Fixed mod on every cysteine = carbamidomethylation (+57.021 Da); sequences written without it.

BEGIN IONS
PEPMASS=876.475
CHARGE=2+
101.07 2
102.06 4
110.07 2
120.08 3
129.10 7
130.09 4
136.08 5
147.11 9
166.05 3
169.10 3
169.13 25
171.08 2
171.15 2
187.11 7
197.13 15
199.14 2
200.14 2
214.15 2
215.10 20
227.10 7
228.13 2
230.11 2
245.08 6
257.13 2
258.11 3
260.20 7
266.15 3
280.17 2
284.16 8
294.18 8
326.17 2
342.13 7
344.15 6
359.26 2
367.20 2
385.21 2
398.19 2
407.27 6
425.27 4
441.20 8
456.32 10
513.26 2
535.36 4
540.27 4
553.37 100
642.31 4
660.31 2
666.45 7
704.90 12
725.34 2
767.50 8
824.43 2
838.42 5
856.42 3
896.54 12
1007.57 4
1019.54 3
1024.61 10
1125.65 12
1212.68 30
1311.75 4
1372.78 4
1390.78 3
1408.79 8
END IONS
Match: VDEPVSTQETLPPVIK
How sure: almost certain, 99%
Elemental formula: C78H130N18O27
Calculated monoisotopic mass: 1750.9353 Da
Explained intensity: 86%
Cleavages seen: 14 of 15
Measured neutral mass: 1750.935 Da
Stretches of unproven order: V1-D2
Peak assignments:
m/z 553.37: y5
m/z 1212.68: y11
m/z 169.13: internal PV-28
m/z 215.10: b2
m/z 197.13: internal PV
m/z 1125.65: y10
m/z 896.54: y8
m/z 704.90: y13(2+)
m/z 456.32: y4
m/z 1024.61: y9
m/z 147.11: y1
m/z 294.18: internal PPV
m/z 767.50: y7
m/z 1408.79: y13
m/z 441.20: b4
m/z 284.16: internal PVS
m/z 260.20: y2
m/z 342.13: internal DEP
m/z 187.11: a2
m/z 227.10: internal EP
m/z 666.45: y6
m/z 129.10: y1-18
m/z 344.15: b3
m/z 407.27: internal LPPV
m/z 245.08: internal DE
m/z 1311.75: y12
m/z 642.31: internal PVSTQE
m/z 1007.57: y9-17
m/z 130.09: y1-17
m/z 540.27: b5
m/z 102.06: Imm-E
m/z 266.15: internal PVS-18
m/z 1390.78: y13-18
m/z 258.11: internal QE
m/z 326.17: internal EPV
m/z 513.26: internal PVSTQ
m/z 230.11: internal TQ
m/z 101.07: Imm-Q
m/z 385.21: internal PVST
m/z 359.26: y3

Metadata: Material from Danio rerio was analysed. The sample: material: larval heads. The digest was prepared with trypsin. The data come from Q Exactive. Charge deconvolution was applied to those fragments whose charge was readable.